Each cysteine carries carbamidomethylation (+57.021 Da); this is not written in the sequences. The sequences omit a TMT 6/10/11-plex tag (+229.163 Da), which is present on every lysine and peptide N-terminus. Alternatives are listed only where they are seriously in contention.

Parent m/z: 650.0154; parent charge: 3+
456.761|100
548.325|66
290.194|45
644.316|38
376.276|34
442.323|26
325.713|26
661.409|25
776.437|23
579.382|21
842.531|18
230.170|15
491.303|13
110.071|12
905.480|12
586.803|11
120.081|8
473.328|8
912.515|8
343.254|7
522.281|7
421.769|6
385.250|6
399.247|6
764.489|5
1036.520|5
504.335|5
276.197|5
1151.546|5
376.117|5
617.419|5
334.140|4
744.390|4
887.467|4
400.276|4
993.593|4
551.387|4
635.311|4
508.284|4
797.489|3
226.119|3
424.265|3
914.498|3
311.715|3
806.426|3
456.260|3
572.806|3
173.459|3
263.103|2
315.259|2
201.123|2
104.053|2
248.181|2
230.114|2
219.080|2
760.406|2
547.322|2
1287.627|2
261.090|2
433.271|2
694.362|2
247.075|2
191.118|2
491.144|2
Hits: {"IVHAFDMEDLGDK": 0.99}
Mods: only the fixed ones; Monoisotopic mass: 1947.0177 Da; Intensity explained: 83%; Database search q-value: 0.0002; Protein: CDGSH iron-sulfur domain-containing protein 1 (CISD1, Q9NZ45); Position in protein: 56-68; Residues the ladder does not order: none
Labelled peaks: y(1) (376.276), y(2) (491.303), y(3) (548.325), y(4) (661.409), y(5) (776.437), y(6) (905.480), y(7) (1036.520), y(8) (1151.546), b(1) (343.254), b(2) (442.323), b(3) (579.382), b(3)++ (290.194), b(4)++ (325.713), b(5) (797.489), b(5)++ (399.247), b(6) (912.515), b(6)++ (456.761), b(7)++ (522.281), b(8)++ (586.803), b(9) (1287.627), b(9)++ (644.316), y(6)-H2O (887.467), b(9)-H2O++ (635.311), a(1) (315.259), a(3) (551.387), DM-CO internal (219.080), DM internal (247.075), ME internal (261.090), FD internal (263.103), AFD internal (334.140), DME internal (376.117), DMED internal (491.144), immonium M (104.053), immonium H (110.071), immonium F (120.081), cleaved tag (230.170)

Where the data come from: Derived from Homo sapiens. Sample conditions: material: sperm from semen; clinical group: normal. Enzymatic digestion was performed using trypsin. The instrument was Orbitrap Fusion, and the fragmentation method was HCD.